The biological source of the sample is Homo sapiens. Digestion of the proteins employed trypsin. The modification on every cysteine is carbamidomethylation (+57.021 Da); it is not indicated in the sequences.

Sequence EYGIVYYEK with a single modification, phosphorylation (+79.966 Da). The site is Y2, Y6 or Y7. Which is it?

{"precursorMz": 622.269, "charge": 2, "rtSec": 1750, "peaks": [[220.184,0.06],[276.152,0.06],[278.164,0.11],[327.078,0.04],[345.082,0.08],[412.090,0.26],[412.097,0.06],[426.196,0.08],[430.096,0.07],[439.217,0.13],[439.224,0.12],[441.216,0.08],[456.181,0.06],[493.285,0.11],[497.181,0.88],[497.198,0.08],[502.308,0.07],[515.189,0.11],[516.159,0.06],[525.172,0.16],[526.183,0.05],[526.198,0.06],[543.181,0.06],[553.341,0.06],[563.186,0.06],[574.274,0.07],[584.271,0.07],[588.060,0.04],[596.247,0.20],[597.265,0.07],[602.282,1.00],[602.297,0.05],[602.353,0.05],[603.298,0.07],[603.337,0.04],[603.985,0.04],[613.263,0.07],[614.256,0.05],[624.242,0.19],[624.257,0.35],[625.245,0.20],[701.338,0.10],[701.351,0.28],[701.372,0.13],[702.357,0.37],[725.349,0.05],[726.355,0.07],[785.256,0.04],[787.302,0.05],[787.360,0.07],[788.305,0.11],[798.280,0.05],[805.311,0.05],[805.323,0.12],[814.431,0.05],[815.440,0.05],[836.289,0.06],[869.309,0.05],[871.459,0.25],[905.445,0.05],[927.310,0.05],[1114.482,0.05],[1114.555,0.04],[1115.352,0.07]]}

The peptide is EY(ph)GIVYYEK; the site is Y2. Evidence: y4 at 602.282, y5 at 701.351 and y7 at 871.459. Fits Y2. Does not fit Y6. Judged by y4 at 602.282, y5 at 701.351 and y7 at 871.459, the fit is to Y2 and not to Y7.

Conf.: very strong
Peak assignments: 276.152 is y2, 439.217 is y3, 602.282 is y4, 701.351 is y5, 814.431 is y6, 871.459 is y7, 1114.482 is y8, 430.096 is b3, 543.181 is b4, 805.311 is b6, 584.271 is y4-H2O, 412.090 is b3-H2O, 525.172 is b4-H2O, 624.242 is b5-H2O, 787.302 is b6-H2O, 345.082 is a2, 515.189 is a4, 613.263 is precursor-H2O^2